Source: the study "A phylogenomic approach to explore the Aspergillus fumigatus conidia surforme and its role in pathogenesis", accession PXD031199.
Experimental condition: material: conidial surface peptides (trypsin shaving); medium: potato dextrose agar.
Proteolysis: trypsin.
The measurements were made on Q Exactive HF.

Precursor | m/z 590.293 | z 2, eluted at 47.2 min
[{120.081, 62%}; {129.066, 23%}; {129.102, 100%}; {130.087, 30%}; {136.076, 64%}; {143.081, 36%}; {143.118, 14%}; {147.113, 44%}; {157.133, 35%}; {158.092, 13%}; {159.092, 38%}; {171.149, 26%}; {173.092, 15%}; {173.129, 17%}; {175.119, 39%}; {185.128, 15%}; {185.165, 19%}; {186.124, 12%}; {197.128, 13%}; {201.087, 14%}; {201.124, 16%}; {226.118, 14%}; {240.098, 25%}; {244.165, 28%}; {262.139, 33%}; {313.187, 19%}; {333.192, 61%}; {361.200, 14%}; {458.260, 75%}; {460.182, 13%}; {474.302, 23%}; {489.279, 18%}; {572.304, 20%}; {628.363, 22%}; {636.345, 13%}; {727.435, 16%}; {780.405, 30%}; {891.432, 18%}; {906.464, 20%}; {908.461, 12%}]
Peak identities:
129.102,y1-H2O+
120.081,immonium F
333.192,y2+
147.113,y1+
159.092,immonium W
143.081,b2+
130.087,y1-NH3+
780.405,y7+
489.279,y4+
891.432,y8-NH3+
636.345,y5+
908.461,y8+
Candidate peptides: {"AAEQGSFGVWK": "99%"}
Modifications: none | Chemical formula: C54H78N14O16 | Intensity explained: 41% | Backbone bonds with an ion: 7 of 10